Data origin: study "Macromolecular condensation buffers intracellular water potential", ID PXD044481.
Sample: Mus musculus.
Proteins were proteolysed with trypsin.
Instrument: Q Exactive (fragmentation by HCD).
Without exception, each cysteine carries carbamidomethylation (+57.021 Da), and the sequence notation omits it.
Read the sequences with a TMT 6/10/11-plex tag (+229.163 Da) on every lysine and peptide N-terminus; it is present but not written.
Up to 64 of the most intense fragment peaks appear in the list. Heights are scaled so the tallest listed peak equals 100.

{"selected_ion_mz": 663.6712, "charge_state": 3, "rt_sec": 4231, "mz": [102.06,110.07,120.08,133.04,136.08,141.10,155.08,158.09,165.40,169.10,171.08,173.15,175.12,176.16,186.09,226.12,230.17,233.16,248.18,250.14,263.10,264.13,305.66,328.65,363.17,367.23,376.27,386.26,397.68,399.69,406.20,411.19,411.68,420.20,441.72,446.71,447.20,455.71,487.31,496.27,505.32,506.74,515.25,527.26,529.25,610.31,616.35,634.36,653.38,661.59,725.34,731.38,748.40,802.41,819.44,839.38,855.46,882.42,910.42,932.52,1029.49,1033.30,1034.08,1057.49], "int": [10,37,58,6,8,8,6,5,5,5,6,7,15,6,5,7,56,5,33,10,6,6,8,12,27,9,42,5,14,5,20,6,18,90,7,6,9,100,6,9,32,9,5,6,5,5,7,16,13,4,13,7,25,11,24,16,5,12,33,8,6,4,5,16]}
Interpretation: HENDNAFLANEEK
Probability: 0.99
Monoisotopic mass: 1988.0005 Da; Precursor mass error: -4.4 ppm; Bonds covered: 12 of 12; Protein match: Sacsin (Sacs, Q9JLC8); Position in protein: 4023-4035; Taxon: Mus musculus; Measured neutral mass: 1987.992 Da
Fragment assignments: Imm-E at 102.06, Imm-H at 110.07, Imm-F at 120.08, internal NA-CO at 158.09, internal NA at 186.09, intact tag at 230.17, b3^2 at 305.66, b4^2 at 363.17, b1 at 367.23, y1 at 376.27, b5-H2O^2 at 411.19, b5-NH3^2 at 411.68, b5^2 at 420.20, b6-H2O^2 at 446.71, b6-NH3^2 at 447.20, b6^2 at 455.71, y2-H2O at 487.31, b2 at 496.27, y2 at 505.32, b7^2 at 529.25, b3 at 610.31, y3-H2O at 616.35, y3 at 634.36, b4 at 725.34, y4-NH3 at 731.38, y4 at 748.40, y5-NH3 at 802.41, y5 at 819.44, b5 at 839.38, a6 at 882.42, b6 at 910.42, y6 at 932.52, a7 at 1029.49, b7 at 1057.49